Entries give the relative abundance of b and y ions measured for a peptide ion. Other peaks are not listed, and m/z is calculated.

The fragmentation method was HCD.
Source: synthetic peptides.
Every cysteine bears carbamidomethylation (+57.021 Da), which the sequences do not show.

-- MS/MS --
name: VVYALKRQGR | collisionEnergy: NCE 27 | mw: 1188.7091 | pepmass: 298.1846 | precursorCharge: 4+
# m/z height annotation
1 175.119 20 y1
2 199.144 10 b2
3 258.654 10 y4^2
4 276.844 20 y7^3
5 322.701 70 y5^2
6 331.198 70 y8^3
7 360.199 20 y3
8 364.221 10 y9^3
9 379.243 210 y6^2
10 414.762 999 y7^2
11 415.766 80 b7^2
12 496.293 859 y8^2

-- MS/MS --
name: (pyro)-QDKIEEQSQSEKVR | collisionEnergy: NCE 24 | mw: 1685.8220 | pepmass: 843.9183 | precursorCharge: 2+
# m/z height annotation
1 175.119 330 y1
2 274.187 190 y2
3 355.161 140 b3
4 402.282 320 y3
5 468.245 619 b4
6 597.288 450 b5
7 618.357 220 y5
8 666.841 210 y11^2
9 726.330 340 b6
10 730.889 999 y12^2
11 746.416 200 y6
12 833.448 679 y7
13 854.389 170 b7
14 961.506 759 y8
15 1069.480 120 b9
16 1090.549 659 y9
17 1219.591 799 y10
18 1413.649 120 b12
19 1512.718 220 b13

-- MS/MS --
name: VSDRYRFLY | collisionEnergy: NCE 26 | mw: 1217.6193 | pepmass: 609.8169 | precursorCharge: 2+
# m/z height annotation
1 182.081 230 y1
2 187.108 60 b2
3 295.165 80 y2
4 389.204 200 b6^2
5 458.236 70 b4
6 459.253 999 y6^2
7 462.738 90 b7^2
8 516.767 80 y7^2
9 519.280 599 b8^2
10 560.283 40 y8^2
11 761.398 110 y5
12 777.400 40 b6

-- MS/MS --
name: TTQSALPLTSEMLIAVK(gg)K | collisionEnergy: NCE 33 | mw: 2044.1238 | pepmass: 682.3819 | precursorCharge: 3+
# m/z height annotation
1 147.113 120 y1
2 203.103 180 b2
3 331.161 40 b3
4 389.251 639 y2
5 418.193 40 b4
6 488.319 450 y3
7 489.230 100 b5
8 559.356 999 y4
9 602.314 290 b6
10 672.440 839 y5
11 699.367 70 b7
12 722.416 320 y12^2
13 778.958 100 y13^2
14 785.524 480 y6
15 812.451 70 b8
16 916.565 340 y7
17 1045.607 160 y8
18 1129.573 70 b11
19 1132.639 200 y9
20 1233.687 260 y10
21 1346.771 80 y11
22 1443.824 230 y12

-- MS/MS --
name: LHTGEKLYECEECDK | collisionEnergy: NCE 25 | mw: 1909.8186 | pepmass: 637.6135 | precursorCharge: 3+
# m/z height annotation
1 147.113 20 y1
2 251.150 340 b2
3 262.140 20 y2
4 352.198 40 b3
5 422.170 20 y3
6 471.756 30 b8^2
7 536.277 10 b9^2
8 551.213 20 y4
9 566.700 20 y8^2
10 680.256 20 y5
11 680.814 10 b11^2
12 687.289 20 y10^2
13 751.811 20 y11^2
14 779.441 10 b7
15 780.321 160 y12^2
16 830.845 999 y13^2
17 840.286 80 y6
18 882.864 50 b14^2
19 899.375 30 y14^2
20 969.329 60 y7
21 1132.392 70 y8
22 1245.476 30 y9

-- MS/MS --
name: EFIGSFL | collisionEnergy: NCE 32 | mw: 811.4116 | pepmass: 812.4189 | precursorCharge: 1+
# m/z height annotation
1 132.102 20 y1
2 277.118 999 b2
3 279.170 400 y2
4 366.202 40 y3
5 390.202 100 b3
6 423.224 70 y4
7 447.224 80 b4
8 534.256 70 b5
9 536.308 110 y5
10 681.324 20 b6

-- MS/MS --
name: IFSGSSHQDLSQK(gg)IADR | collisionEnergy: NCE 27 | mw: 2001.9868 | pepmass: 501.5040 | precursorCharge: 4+
# m/z height annotation
1 175.119 180 y1
2 261.160 380 b2
3 290.146 110 y2
4 348.192 30 b3
5 358.706 110 y5^2
6 361.183 490 y3
7 422.735 110 y6^2
8 466.251 150 y7^2
9 474.267 599 y4
10 522.793 80 y8^2
11 533.601 40 y13^3
12 552.608 120 y14^3
13 581.619 999 y15^3
14 630.642 500 y16^3
15 712.866 50 y11^2
16 716.405 270 y5
17 756.382 70 y12^2
18 799.898 100 y13^2
19 828.408 280 y14^2
20 844.464 110 y6
21 871.924 210 y15^2
22 931.496 100 y7
23 959.422 70 b9

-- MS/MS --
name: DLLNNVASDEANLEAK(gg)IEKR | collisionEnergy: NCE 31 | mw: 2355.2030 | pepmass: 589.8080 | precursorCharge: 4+
# m/z height annotation
1 175.119 70 y1
2 229.118 320 b2
3 303.214 110 y2
4 342.202 40 b3
5 429.761 40 y6^2
6 432.257 70 y3
7 456.245 60 b4
8 494.283 80 y7^2
9 539.613 10 y13^3
10 545.341 70 y4
11 550.825 120 y8^2
12 570.288 400 b5
13 607.846 270 y9^2
14 634.329 10 y16^3
15 643.365 370 y10^2
16 669.357 190 b6
17 672.343 20 y17^3
18 707.886 290 y11^2
19 740.394 30 b7
20 765.400 310 y12^2
21 787.478 60 y5
22 808.916 999 y13^2
23 827.426 50 b8
24 844.434 999 y14^2
25 858.516 120 y6
26 893.968 70 y15^2
27 950.990 70 y16^2
28 987.558 120 y7
29 1008.011 20 y17^2
30 1100.642 40 y8
31 1214.685 30 y9

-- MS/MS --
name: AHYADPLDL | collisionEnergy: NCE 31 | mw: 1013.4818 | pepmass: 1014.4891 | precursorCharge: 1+
# m/z height annotation
1 209.103 999 b2
2 372.167 699 b3
3 443.204 170 b4
4 457.266 220 y4
5 558.231 859 b5
6 768.367 70 b7
7 883.394 140 b8
8 943.452 60 y8

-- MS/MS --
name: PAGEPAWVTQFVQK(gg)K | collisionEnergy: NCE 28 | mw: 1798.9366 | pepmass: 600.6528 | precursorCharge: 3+
# m/z height annotation
1 147.113 100 y1
2 169.097 140 b2
3 226.119 40 b3
4 308.692 40 y4^2
5 355.161 759 b4
6 382.227 60 y5^2
7 389.251 230 y2
8 452.214 40 b5
9 496.780 270 y7^2
10 517.309 350 y3
11 523.251 669 b6
12 546.314 70 y8^2
13 616.378 619 y4
14 639.354 50 y9^2
15 709.330 999 b7
16 723.399 210 y11^2
17 763.446 769 y5
18 787.920 20 y12^2
19 808.399 390 b8
20 816.431 70 y13^2
21 827.423 30 b14^2
22 851.949 50 y14^2
23 891.505 310 y6
24 909.446 70 b9
25 992.552 579 y7
26 1037.505 120 b10
27 1091.621 110 y8
28 1184.573 40 b11
29 1277.700 20 y9
30 1283.642 10 b12

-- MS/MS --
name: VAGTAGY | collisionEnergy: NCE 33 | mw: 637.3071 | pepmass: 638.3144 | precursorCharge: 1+
# m/z height annotation
1 171.113 999 b2
2 182.081 903 y1
3 228.134 650 b3
4 239.103 842 y2
5 310.140 782 y3
6 329.182 770 b4
7 400.219 301 b5
8 457.241 217 b6
9 468.209 301 y5